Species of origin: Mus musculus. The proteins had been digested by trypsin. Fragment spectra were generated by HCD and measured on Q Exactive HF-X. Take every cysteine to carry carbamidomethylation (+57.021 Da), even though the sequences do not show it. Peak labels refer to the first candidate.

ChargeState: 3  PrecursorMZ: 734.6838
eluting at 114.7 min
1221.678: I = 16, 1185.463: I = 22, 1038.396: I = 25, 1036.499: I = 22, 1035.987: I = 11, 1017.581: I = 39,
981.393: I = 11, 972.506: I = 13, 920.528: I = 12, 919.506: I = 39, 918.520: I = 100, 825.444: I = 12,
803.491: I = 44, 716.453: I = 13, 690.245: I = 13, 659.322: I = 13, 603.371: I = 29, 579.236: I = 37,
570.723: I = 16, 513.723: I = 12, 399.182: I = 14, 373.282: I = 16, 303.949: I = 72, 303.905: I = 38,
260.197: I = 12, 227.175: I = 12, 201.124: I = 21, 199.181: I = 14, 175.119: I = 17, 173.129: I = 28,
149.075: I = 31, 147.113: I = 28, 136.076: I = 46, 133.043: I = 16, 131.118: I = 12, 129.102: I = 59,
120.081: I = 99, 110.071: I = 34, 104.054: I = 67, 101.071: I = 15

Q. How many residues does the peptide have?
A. Residues: 18.

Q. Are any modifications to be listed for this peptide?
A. No, none.

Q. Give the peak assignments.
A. 918.520 -> y8+, 120.081 -> Imm-F, 104.054 -> Imm-M, 129.102 -> y1-H2O+, 136.076 -> Imm-Y, 803.491 -> y7+, 1017.581 -> y9+, 110.071 -> Imm-H, 603.371 -> y5+, 173.129 -> internal-SI-CO, 147.113 -> y1+, 1038.396 -> b8+, 1185.463 -> b9+, 201.124 -> internal-SI, 133.043 -> Imm-C(cam), 373.282 -> y3+, 1221.678 -> y11+, 101.071 -> Imm-Q, 199.181 -> internal-LL-CO, 716.453 -> y6+, 690.245 -> b5+, 260.197 -> y2+, 227.175 -> internal-LL, 825.444 -> y14++, 1035.987 -> y17++

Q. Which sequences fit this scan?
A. {"MCNFHYQGFVDSITELLK": "99%"}

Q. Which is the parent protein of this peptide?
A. Exocyst complex component 6B (Exoc6b, A6H5Z3), residues 66 to 83.

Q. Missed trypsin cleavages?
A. No site was missed.

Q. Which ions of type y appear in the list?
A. y1, y2, y3, y5, y6, y7, y8, y9, y11, y14 and y17.